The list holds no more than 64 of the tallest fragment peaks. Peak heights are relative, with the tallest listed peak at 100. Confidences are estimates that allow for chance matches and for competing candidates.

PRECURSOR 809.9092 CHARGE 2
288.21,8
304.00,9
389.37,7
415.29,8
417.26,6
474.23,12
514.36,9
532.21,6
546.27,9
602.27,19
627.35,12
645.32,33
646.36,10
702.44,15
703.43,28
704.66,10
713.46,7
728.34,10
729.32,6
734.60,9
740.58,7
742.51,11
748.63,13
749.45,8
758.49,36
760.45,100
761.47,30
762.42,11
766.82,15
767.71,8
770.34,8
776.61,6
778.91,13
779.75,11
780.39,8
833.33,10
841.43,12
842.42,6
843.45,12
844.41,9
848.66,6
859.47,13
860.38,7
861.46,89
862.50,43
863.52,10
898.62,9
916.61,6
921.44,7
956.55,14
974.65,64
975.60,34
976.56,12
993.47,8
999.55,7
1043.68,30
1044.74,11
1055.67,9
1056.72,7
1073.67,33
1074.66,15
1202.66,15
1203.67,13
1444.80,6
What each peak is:
ion	m/z
y2	288.21
b3	304.00
a4	389.37
y4	474.23
b5	546.27
y5 or y11 2+	602.27
b6-H2O	627.35
b6	645.32
b6 isotope	646.36
y6	703.43
b7-H2O	740.58
y7-H2O	742.51
b7	758.49
y7	760.45
y7 isotope	761.47
b8-H2O	841.43
b8-H2O isotope	842.42
y8-H2O	843.45
b8	859.47
b8 isotope	860.38
y8	861.46
y8 isotope	862.50
b9	916.61
y9-H2O	956.55
y9	974.65
y9 isotope	975.60
b10-H2O	999.55
y10-H2O	1055.67
y10	1073.67
y10 isotope	1074.66
y11 or b12	1202.66
b14	1444.80
Peptide: MGDIEVLTGTQGEIR, 99%
Molecular formula: C67H115N19O25S
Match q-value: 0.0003
Observed mass: 1617.804 Da
Stretches of unproven order: M1-D3, I4-E5, T10-Q11, G12-E13

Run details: Organisms in this study: Triticum aestivum and [Pennisetum] glaucum subsp. monodii. Recorded for this sample: extract: total protein, SDS-PAGE pre-fractionated, in-gel tryptic digest. The peptides result from digestion with trypsin. MS/MS on LTQ Orbitrap Elite, fragmentation by CID. The fragment scans are low resolution (about ±0.5 m/z).